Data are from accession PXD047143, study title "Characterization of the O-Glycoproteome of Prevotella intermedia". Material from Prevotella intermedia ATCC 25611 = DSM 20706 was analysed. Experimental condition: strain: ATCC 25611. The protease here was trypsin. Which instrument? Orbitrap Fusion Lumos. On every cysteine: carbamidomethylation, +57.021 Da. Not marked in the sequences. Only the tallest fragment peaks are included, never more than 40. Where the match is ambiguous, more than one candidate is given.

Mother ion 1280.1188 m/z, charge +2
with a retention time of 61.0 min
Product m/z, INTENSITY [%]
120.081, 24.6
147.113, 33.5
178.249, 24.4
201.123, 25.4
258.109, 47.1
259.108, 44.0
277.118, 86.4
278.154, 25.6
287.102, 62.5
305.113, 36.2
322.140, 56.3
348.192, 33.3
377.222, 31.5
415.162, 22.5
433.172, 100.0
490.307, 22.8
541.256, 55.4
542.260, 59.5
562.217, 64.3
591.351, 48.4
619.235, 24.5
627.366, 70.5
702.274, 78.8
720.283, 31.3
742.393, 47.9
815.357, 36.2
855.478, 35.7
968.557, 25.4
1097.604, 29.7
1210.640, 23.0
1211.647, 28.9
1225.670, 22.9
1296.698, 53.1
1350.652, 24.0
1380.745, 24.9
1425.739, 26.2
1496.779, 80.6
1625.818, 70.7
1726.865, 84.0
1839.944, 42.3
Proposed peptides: {"[Acetyl]-DFQEGTLTEAEAQELIDHIVMK": "fairly confident"}
Modified residues: acetylation on the N-terminus
Calculated mass: 2558.2210 Da
Mass error: +0.8 ppm
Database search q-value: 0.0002
Annotation:
y1	147.113
y2	278.154
y3	377.222
y4	490.307
y5	627.366
y6	742.393
y7	855.478
y8	968.557
y9	1097.604
y10	1225.670
y11	1296.698
y12	1425.739
y13	1496.779
y14	1625.818
y15	1726.865
y16	1839.944
b2	305.113
b3	433.172
b4	562.217
b5	619.235
b6	720.283
b2-H2O	287.102
b3-H2O	415.162
b6-H2O	702.274
b7-H2O	815.357
a2	277.118
int. QE	258.109
imm F	120.081